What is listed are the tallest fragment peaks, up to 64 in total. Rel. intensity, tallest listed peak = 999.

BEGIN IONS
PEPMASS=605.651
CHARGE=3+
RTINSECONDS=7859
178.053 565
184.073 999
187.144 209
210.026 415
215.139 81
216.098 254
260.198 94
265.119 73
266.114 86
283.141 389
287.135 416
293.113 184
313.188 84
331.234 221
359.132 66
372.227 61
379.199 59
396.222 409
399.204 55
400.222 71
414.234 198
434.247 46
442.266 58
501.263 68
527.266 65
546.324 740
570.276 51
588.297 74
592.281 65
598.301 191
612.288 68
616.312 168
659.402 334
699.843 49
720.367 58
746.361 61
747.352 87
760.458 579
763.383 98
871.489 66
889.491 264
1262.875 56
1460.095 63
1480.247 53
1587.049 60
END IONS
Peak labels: 260.198 [y_2+ +IK] | 331.234 [y_3+ +A] | 546.324 [y_5+ +SQ] | 659.402 [y_6+ +I] | 760.458 [y_7+ +T] | 889.491 [y_8+ +E] | 414.234 [b_3+ +[Carbamyl]-EKL] | 616.312 [b_5+ +MA] | 763.383 [b_6+ +F] | 442.266 [y_4-NH3+] | 871.489 [y_8-H2O+] | 283.141 [b_2-H2O+] | 396.222 [b_3-H2O+] | 527.266 [b_4-H2O+] | 598.301 [b_5-H2O+] | 746.361 [b_6-NH3+] | 187.144 [internal TI-CO] | 215.139 [internal TI] | 216.098 [internal SQ] | 265.119 [internal YE-CO] | 287.135 [internal SQA] | 293.113 [internal YE] | 313.188 [internal QAI] | 400.222 [internal ISQA]
Rank 1: [Carbamyl]-EKLMAFYETISQAIK
Chance of being right: 80%
Not ruled out: EK[Carbamyl]LMAFYETISQAIK (confidence 5%)
Positional isomers that this scan does not fully resolve.
Species: Salmo salar

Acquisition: The sample derives from Salmo salar. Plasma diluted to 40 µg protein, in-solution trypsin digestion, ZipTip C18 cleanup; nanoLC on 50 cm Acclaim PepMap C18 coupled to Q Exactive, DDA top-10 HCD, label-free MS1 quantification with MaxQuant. The digestion used trypsin. Note that the instrument was Q Exactive.